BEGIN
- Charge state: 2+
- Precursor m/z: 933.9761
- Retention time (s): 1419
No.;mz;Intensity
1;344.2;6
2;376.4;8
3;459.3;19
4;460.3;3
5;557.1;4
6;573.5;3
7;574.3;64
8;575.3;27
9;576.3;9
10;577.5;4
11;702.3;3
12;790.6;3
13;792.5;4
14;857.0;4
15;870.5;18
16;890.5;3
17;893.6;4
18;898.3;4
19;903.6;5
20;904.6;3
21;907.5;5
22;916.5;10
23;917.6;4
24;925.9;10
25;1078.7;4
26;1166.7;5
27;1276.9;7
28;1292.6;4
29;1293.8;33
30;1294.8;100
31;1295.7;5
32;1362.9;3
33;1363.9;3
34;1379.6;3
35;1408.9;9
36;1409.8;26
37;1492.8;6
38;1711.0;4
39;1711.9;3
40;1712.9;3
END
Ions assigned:
* 376.4 = y1
* 792.5 = y5
* 893.6 = y6
* 1078.7 = y8
* 1293.8 = y11
* 1408.9 = y12
* 344.2 = b1
* 459.3 = b2
* 574.3 = b3
* 702.3 = b5
* 925.9 = parent-NH3^2
* 460.3 = b2 iso1
* 575.3 = b3 iso1
Best hit: [TMT6plex]-NDN[Deamidated]GASGQTSESIK[TMT6plex] (confidence 99%)
PTMs: a TMT 6/10/11-plex tag on the N-terminus, deamidation on N3 and a TMT 6/10/11-plex tag on K14; Calculated mass: 1865.9372 Da; Share of listed intensity explained: 43%; Cleavages seen: 8 of 13; Taxon: Homo sapiens; Precursor neutral mass: 1865.938 Da; Residues whose order the peaks leave open: G4-A5, G7-Q8, S10-I13

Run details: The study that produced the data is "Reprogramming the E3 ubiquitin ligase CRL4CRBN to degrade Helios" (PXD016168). Sample from Homo sapiens. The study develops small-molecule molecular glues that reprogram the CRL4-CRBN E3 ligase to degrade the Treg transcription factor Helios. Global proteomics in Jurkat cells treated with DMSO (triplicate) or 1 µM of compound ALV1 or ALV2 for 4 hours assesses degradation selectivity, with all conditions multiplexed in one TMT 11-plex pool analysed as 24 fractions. Sample conditions: run type: fraction series; strain: Jurkat; material: cells; health: T-cell acute lymphoblastic leukemia cell line; time: 4 hours; tmt channels: vehicle (DMSO) x3, ALV1 1 µM, ALV2 1 µM; fraction: 18. Protease: trypsin. Instrument: Orbitrap Fusion Lumos; fragmentation: CID. Fragment tolerance: 0.5 m/z.